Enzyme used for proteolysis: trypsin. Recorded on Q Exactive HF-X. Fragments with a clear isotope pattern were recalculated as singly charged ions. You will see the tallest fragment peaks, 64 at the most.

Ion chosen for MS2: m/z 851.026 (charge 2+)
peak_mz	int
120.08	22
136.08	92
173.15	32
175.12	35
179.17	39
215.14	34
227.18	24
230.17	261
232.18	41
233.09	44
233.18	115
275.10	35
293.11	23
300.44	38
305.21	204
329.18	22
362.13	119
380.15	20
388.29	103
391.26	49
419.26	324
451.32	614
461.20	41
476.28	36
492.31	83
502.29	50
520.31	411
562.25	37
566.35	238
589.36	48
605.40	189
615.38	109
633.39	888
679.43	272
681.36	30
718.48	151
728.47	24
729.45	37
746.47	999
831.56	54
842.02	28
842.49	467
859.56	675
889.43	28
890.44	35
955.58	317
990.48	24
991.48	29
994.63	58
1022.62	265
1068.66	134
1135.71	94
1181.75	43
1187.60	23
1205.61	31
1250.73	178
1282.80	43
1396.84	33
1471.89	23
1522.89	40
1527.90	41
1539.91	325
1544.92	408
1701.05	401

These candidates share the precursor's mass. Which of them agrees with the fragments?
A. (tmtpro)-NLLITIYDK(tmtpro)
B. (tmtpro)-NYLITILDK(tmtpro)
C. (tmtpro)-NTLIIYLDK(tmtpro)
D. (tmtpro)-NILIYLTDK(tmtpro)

C ((tmtpro)-NTLIIYLDK(tmtpro)).

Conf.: 99%
Peak annotations:
136.08  Y immonium
215.14  int(TL)
227.18  int(LI)
305.21  whole tag
391.26  a_1
419.26  b_1
451.32  y_1
492.31  a_2
502.29  b_2-H2O
520.31  b_2
566.35  y_2
605.40  a_3
615.38  b_3-H2O
633.39  b_3
679.43  y_3
718.48  a_4
728.47  b_4-H2O
729.45  b_4-NH3
746.47  b_4
831.56  a_5
842.02  precursor-H2O 2+
842.49  y_4
859.56  b_5
955.58  y_5
994.63  a_6
1022.62  b_6
1068.66  y_6
1135.71  b_7
1181.75  y_7
1250.73  b_8
1282.80  y_8
1701.05  precursor